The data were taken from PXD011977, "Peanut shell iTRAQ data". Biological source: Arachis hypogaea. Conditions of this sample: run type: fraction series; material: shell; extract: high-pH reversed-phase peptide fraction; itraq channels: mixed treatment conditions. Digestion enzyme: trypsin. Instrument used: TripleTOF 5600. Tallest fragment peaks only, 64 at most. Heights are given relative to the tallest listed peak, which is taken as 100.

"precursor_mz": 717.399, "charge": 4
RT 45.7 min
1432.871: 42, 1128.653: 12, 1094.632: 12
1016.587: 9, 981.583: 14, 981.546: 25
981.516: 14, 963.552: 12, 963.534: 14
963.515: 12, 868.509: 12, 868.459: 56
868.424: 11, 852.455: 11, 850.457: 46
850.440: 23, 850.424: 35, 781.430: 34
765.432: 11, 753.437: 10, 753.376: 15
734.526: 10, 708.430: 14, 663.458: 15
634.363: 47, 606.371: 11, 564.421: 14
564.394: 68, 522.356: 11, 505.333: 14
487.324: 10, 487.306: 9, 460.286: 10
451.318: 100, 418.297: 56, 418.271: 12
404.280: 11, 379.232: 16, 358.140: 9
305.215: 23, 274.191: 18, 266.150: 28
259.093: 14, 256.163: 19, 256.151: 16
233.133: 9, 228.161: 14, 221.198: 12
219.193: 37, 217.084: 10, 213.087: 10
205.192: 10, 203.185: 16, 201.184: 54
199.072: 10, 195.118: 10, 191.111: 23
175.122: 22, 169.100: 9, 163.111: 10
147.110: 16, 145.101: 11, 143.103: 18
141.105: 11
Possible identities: {"(itraq8)-LSEFSIINQDPPALSSEAVIK(itraq8)": "99%"}
Modified residues: an iTRAQ 8-plex tag on the N-terminus and an iTRAQ 8-plex tag on K21 | Intensity explained: 44% | Backbone bonds with an ion: 11 of 20 | Observed mass: 2865.567 Da | Order not shown by the fragments: N8-D10, P11-A18
Peak labels: [(451.318, "y1"), (564.394, "y2"), (663.458, "y3"), (708.430, "y11(2+)"), (418.297, "b1"), (505.333, "b2"), (634.363, "b3"), (781.430, "b4"), (868.459, "b5"), (981.546, "b6"), (1094.632, "b7"), (274.191, "y2-NH3(2+)"), (487.324, "b2-H2O"), (850.457, "b5-H2O"), (963.552, "b6-H2O"), (606.371, "a3"), (753.437, "a4"), (213.087, "internal-DP"), (379.232, "internal-PPAL")]